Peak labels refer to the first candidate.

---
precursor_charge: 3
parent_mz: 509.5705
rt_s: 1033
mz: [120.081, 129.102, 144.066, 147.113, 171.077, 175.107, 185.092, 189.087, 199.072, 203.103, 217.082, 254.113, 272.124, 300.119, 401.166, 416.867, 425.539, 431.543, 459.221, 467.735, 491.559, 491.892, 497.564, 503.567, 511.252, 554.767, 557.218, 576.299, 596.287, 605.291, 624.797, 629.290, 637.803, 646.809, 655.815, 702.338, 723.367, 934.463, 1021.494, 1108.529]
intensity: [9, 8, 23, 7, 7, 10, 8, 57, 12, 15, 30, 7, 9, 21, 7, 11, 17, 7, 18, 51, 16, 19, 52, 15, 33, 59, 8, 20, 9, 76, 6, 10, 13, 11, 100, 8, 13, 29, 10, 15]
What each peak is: 120.081: imm F; 129.102: y1-H2O; 147.113: y1; 175.107: internal-TT-CO; 185.092: internal-SP; 189.087: a2; 199.072: b2-H2O; 203.103: internal-TT; 217.082: b2; 254.113: internal-SSP-H2O; 272.124: internal-SSP; 300.119: b3-H2O; 401.166: b4-H2O; 459.221: y8-NH3++; 467.735: y8++; 503.567: precursor-H2O+++; 511.252: y9++; 554.767: y10++; 576.299: y5; 596.287: y11-H2O++; 605.291: y11++; 646.809: y12-H2O++; 655.815: y12++; 723.367: y6; 934.463: y8; 1021.494: y9; 1108.529: y10
Peptide: DTTTSSPNFGEKDK (confidence 99%)
Modifications: none
Theoretical neutral mass: 1525.6896 Da
Error: +0.0 ppm
Matched intensity: 77%
Order not shown by the fragments: D1-T2, P7-N8, G10-D13

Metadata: Experimental condition: run type: standard. For these spectra the fragmentation method was HCD. The peptides are synthetic standards.